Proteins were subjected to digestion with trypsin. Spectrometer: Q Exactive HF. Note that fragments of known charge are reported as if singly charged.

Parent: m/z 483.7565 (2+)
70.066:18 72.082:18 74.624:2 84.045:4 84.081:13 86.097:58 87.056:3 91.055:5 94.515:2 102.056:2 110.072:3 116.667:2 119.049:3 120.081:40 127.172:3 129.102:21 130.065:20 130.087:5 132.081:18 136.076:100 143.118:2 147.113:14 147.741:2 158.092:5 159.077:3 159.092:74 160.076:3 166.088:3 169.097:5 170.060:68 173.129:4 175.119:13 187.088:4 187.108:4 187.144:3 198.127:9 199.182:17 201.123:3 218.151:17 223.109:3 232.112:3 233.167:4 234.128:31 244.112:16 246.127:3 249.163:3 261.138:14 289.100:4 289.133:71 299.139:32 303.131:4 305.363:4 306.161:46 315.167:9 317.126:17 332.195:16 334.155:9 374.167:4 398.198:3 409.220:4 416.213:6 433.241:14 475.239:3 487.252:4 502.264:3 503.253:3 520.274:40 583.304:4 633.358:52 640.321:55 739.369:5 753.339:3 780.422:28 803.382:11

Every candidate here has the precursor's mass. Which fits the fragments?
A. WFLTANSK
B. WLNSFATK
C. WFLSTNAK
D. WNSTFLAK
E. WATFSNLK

Result: C, WFLSTNAK.

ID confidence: 0.99
Fragment assignments: {"y1": 147.113, "y2": 218.151, "y3": 332.195, "y4": 433.241, "y5": 520.274, "y6": 633.358, "y7": 780.422, "b2": 334.155, "y1-H2O": 129.102, "y1-NH3": 130.087, "y2-NH3": 201.123, "y3-NH3": 315.167, "y4-NH3": 416.213, "y5-H2O": 502.264, "y5-NH3": 503.253, "b7-NH3": 803.382, "a2": 306.161, "parent-NH3²⁺": 475.239, "internal STN": 303.131, "internal STNA": 374.167, "imm(K-NH3)": 84.081, "imm(L/I)": 86.097, "imm(N)": 87.056, "imm(F)": 120.081, "imm(W)": 159.092}